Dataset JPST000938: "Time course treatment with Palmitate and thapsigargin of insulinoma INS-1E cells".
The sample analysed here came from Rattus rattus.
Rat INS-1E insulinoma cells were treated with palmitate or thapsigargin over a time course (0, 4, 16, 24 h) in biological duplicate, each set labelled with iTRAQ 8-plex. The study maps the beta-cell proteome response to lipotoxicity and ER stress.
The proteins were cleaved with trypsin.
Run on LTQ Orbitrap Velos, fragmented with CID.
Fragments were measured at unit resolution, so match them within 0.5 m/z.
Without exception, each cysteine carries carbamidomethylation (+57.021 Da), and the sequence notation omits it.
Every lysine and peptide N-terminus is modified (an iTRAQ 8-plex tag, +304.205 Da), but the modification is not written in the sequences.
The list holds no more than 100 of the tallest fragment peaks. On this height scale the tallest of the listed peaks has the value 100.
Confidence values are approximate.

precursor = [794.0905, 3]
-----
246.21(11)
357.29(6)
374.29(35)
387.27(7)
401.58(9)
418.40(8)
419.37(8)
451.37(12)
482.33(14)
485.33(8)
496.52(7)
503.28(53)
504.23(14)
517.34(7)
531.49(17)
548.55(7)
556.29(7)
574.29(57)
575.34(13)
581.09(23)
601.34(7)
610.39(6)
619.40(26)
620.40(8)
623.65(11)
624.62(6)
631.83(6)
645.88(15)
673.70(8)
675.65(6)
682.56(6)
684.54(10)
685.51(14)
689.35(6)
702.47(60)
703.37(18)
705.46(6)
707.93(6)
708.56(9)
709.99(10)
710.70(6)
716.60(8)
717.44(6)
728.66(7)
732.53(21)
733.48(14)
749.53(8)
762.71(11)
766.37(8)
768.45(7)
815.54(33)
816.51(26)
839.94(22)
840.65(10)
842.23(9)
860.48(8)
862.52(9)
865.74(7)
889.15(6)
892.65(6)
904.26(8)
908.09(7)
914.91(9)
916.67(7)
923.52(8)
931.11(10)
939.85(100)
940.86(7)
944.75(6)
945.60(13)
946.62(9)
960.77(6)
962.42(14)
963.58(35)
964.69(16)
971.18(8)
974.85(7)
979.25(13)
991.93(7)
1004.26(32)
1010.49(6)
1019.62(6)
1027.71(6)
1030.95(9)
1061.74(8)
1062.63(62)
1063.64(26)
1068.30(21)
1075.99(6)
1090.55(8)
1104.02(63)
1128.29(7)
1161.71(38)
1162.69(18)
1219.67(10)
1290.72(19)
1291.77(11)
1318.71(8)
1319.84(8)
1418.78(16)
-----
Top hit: NTVLCAVVEQFLQAEQAR, 99%
Modifications: only the fixed ones
Monoisotopic mass: 2379.2523 Da
Error: -1.1 ppm
Share of listed intensity explained: 65%
Bonds covered: 17 of 17
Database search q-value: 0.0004
Protein: E3 ubiquitin/ISG15 ligase TRIM25 (Trim25, Q6P7B3)
Peaks accounted for:
y2	246.21
y3-NH3	357.29
y3	374.29
b1	419.37
y4-H2O	485.33
y4	503.28
y4 M+1	504.23
y5-H2O	556.29
y5	574.29
y5 M+1	575.34
y10^2	610.39
b3	619.40
b3 M+1	620.40
b9^2	645.88
y6	702.47
y6 M+1	703.37
b4	732.53
y7	815.54
b12^2	839.94
b5	892.65
b13^2	904.26
y16^2	931.11
b14^2	939.85
b6-H2O or y8-NH3	945.60
y8	962.42
b6	963.58
b6 M+1	964.69
b15^2	1004.26
b7	1062.63
b7 M+1	1063.64
b16^2	1068.30
y9	1090.55
b17^2	1104.02
b8	1161.71
b8 M+1	1162.69
y10	1219.67
b9	1290.72
b9 M+1	1291.77
y11	1318.71
b10	1418.78